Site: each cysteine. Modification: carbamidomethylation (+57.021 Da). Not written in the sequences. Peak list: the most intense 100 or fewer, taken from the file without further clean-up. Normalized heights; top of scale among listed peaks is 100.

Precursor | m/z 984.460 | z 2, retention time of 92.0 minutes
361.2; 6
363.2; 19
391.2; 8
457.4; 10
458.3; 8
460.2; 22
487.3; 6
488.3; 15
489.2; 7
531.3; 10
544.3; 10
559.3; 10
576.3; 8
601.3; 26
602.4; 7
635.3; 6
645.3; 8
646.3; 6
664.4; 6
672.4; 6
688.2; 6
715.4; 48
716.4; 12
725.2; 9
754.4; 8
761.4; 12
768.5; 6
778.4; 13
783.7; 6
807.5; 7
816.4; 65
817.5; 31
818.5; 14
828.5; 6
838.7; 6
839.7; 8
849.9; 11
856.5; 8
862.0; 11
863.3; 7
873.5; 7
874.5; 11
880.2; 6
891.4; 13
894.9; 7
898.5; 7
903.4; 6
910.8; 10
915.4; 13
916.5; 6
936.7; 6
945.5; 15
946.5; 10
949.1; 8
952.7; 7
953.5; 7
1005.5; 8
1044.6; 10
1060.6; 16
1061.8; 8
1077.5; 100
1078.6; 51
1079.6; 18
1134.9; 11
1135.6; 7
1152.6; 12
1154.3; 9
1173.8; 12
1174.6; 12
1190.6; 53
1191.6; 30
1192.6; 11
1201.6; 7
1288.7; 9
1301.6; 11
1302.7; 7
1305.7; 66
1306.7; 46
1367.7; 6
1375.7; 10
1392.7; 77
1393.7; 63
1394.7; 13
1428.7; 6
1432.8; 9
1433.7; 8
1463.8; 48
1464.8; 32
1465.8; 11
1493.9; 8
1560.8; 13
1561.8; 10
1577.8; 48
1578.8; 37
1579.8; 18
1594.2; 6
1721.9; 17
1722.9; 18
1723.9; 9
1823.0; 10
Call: YAGVNASDLNFTNGSYFK
Confidence: high, 99%
PTMs: none
Chemical formula: C89H126N22O29
Calculated monoisotopic mass: 1966.9061 Da
Share of listed intensity explained: 68%
Bond coverage: 12 of 17
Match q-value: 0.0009
Measured neutral mass: 1966.905 Da
Stretches of unproven order: Y1-V4, Y16-K18
Annotation: 1077.5 y9; 1392.7 y12; 1305.7 y11; 816.4 y7; 1393.7 y12 iso1; 1190.6 y10; 1078.6 y9 iso1; 715.4 y6; 1463.8 y13; 1577.8 y14; 1306.7 y11 iso1; 1578.8 y14 iso1; 1464.8 y13 iso1; 817.5 y7 iso1; 1191.6 y10 iso1; 601.3 y5; 363.2 a4; 1060.6 y9-NH3; 945.5 y8-H2O; 488.3 b5-NH3; 891.4 b9; 778.4 b8; 1560.8 y14-NH3; 1152.6 b11; 761.4 b8-NH3; 716.4 y6 iso1; 874.5 b9-NH3; 457.4 y3; 559.3 b6-NH3; 1375.7 y12-NH3; 1561.8 y14-NH3 iso1; 544.3 y4; 1288.7 y11-NH3; 576.3 b6; 1005.5 b10; 645.3 b7-H2O; 1061.8 y9-NH3 iso1; 391.2 b4; 1135.6 b11-NH3; 873.5 b9-H2O; 602.4 y5 iso1; 1367.7 b13; 635.3 a7; 487.3 b5-H2O

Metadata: Experimental condition: organism: Lotmaria passim; material: extracellular polymeric substances with extracellular vesicles from promastigotes; time: late-log phase; extract: 100,000 x g ultracentrifugation pellet, in-gel trypsin digest. The proteins had been digested by trypsin. Acquired on LTQ Orbitrap Velos with CID. Fragment m/z values are accurate only to about 0.5.